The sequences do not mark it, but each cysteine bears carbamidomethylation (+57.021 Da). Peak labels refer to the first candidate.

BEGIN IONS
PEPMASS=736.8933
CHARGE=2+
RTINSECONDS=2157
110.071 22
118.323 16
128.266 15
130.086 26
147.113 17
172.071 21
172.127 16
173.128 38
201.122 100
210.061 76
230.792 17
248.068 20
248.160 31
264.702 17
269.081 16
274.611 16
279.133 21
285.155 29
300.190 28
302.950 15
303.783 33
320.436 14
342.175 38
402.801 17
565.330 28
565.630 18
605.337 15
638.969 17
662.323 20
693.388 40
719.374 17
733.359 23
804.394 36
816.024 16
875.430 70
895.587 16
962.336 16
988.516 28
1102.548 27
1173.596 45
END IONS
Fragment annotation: [(147.11, "y1 +K"), (248.16, "y2 +T"), (662.32, "y5 +NHY"), (733.36, "y6 +A"), (804.39, "y7 +A"), (875.43, "y8 +A"), (988.52, "y9 +L"), (1102.55, "y10 +N"), (1173.60, "y11 +A"), (201.12, "b2 +SL"), (300.19, "b3 +V"), (130.09, "y1-NH3"), (173.13, "a2"), (285.16, "int VAN"), (110.07, "imm. H")]
Putative peptide: SLVANLAAANHYTK
Confidence in the match: 99%
Chemical formula: C65H105N19O20
Theoretical neutral mass: 1471.7783 Da
Cleavages seen: 10 of 13
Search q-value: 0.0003
Observed mass: 1471.772 Da

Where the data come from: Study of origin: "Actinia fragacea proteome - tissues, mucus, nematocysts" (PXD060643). In terms of species, the sample is from Actinia fragacea. Proteolytic enzyme: trypsin. The instrument was Q Exactive HF, and the fragmentation method was HCD.